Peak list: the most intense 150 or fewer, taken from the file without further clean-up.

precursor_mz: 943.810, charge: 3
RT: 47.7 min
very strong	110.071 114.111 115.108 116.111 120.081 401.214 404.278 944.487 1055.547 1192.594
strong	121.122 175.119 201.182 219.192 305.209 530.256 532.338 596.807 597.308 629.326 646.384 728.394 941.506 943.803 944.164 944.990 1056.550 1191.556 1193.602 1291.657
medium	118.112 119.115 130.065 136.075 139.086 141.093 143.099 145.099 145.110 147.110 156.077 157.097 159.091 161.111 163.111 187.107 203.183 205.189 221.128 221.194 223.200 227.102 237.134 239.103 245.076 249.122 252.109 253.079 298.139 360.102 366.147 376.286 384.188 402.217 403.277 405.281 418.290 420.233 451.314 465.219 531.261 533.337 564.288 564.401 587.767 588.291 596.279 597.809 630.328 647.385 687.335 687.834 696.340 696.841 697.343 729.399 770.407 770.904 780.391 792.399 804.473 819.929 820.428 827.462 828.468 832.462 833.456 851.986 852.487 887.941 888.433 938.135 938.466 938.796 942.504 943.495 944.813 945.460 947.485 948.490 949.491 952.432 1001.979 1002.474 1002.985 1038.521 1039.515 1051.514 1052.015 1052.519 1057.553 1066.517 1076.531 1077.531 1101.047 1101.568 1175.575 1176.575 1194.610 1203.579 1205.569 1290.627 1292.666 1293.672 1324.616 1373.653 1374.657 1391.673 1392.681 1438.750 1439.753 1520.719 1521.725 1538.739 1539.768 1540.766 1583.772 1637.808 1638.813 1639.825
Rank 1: [iTRAQ8plex]-VQNWDEDVTFVHNNVVVEPER
Reliability: very strong
Lower-ranked matches: none
Explained intensity: 67% | Bond coverage: 19 of 20 | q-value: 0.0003 | From protein: Ig-like domain-containing protein (C7M84_009012, A0A3R7P174) | Residues: 1149-1169 | Species: Penaeus vannamei
Peaks accounted for: 175.12 is y1 | 401.21 is y3 | 530.26 is y4 | 629.33 is y5 | 728.39 is y6 | 827.46 is y7 | 941.51 is y8 | 1055.55 is y9 | 1192.59 is y10 | 596.81 is y10^2 | 1438.75 is y12 | 819.93 is y14^2 | 404.28 is b1 | 532.34 is b2 | 646.38 is b3 | 832.46 is b4 | 947.49 is b5 | 1076.53 is b6 | 1191.56 is b7 | 1290.63 is b8 | 1391.67 is b9 | 1538.74 is b10 | 1637.81 is b11 | 887.94 is b12^2 | 1001.98 is b14^2 | 1051.51 is b15^2 | 1101.05 is b16^2 | 384.19 is y3-NH3 | 1038.52 is y9-NH3 | 1175.58 is y10-NH3 | 588.29 is y10-NH3^2 | 1373.65 is b9-H2O | 1520.72 is b10-H2O | 376.29 is a1 | 938.14 is prec-NH3^3 | 943.80 is prec^3 | 221.13 is int. TF-CO | 227.10 is int. EP | 237.13 is int. VH | 245.08 is int. DE | 249.12 is int. TF | 252.11 is int. HN | 360.10 is int. DED | 465.22 is int. VHNN | 110.07 is H immonium | 159.09 is W immonium | 114.11 is reporter ion | 115.11 is reporter ion | 116.11 is reporter ion | 118.11 is reporter ion | 119.12 is reporter ion | 121.12 is reporter ion | 402.22 is y3 isotope | 405.28 is b1 isotope | 531.26 is y4 isotope | 533.34 is b2 isotope | 597.31 is y10^2 isotope | 597.81 is y10^2 2nd isotope | 630.33 is y5 isotope | 647.39 is b3 isotope | 729.40 is y6 isotope | 820.43 is y14^2 isotope | 828.47 is y7 isotope | 938.47 is prec-NH3^3 isotope | 938.80 is prec-NH3^3 2nd isotope | 942.50 is y8 isotope | 948.49 is b5 isotope | 949.49 is b5 2nd isotope | 1002.47 is b14^2 isotope | 1052.02 is b15^2 isotope | 1052.52 is b15^2 2nd isotope | 1056.55 is y9 isotope | 1057.55 is y9 2nd isotope | 1077.53 is b6 isotope | 1176.58 is y10-NH3 isotope | 1193.60 is y10 isotope | 1194.61 is y10 2nd isotope | 1374.66 is b9-H2O isotope | 1392.68 is b9 isotope | 1439.75 is y12 isotope | 1521.73 is b10-H2O isotope | 1638.81 is b11 isotope | 1639.83 is b11 2nd isotope

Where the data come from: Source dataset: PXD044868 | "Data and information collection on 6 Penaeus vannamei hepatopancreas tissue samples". The sample was taken from Penaeus vannamei. Experimental condition: material: hepatopancreas; treatment: white spot syndrome virus infection; time: 12 h post infection. The proteins were cleaved with trypsin. The peptides were measured on Q Exactive HF.